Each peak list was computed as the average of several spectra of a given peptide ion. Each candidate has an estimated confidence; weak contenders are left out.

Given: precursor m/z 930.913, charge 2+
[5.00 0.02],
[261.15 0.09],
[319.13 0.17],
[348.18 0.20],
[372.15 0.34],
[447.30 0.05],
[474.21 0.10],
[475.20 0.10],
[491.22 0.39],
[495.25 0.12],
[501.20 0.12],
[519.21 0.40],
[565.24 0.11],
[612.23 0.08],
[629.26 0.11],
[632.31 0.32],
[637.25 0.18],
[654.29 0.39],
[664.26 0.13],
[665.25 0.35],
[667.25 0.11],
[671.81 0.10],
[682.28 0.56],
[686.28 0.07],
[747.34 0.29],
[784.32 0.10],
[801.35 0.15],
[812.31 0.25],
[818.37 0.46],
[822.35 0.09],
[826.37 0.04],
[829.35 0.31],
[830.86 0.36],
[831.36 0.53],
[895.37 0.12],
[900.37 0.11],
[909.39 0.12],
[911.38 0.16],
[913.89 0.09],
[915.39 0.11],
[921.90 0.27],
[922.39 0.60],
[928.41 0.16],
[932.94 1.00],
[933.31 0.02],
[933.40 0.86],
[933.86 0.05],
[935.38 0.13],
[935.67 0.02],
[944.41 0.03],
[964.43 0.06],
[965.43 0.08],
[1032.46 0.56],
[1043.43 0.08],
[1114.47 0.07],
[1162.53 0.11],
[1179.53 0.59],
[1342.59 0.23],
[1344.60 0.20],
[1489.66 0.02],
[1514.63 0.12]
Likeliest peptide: AEGNFYFVDADHFSNK - almost certain, 99%
Mods: none
Stretches of unproven order: G3-N4, N15-K16
Peak assignments:
  261.15 y2
  348.18 y3
  495.25 y4
  632.31 y5
  747.34 y6
  818.37 y7
  933.40 y8
  1032.46 y9
  1179.53 y10
  1342.59 y11
  671.81 y11^2
  1489.66 y12
  830.86 y14^2
  895.37 y15^2
  372.15 b4
  519.21 b5
  682.28 b6
  829.35 b7
  928.41 b8
  1043.43 b9
  1114.47 b10
  801.35 y7-17
  915.39 y8-18
  822.35 y14-17^2
  501.20 b5-18
  664.26 b6-18
  665.25 b6-17
  812.31 b7-17
  911.38 b8-17
  491.22 a5
  654.29 a6
  921.90 p-18^2
  922.39 p-17^2
  319.13 GNF internal
  831.36 y14^2 M+1

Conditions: The sample material stems from Zea mays. Fragmentation was done with CID.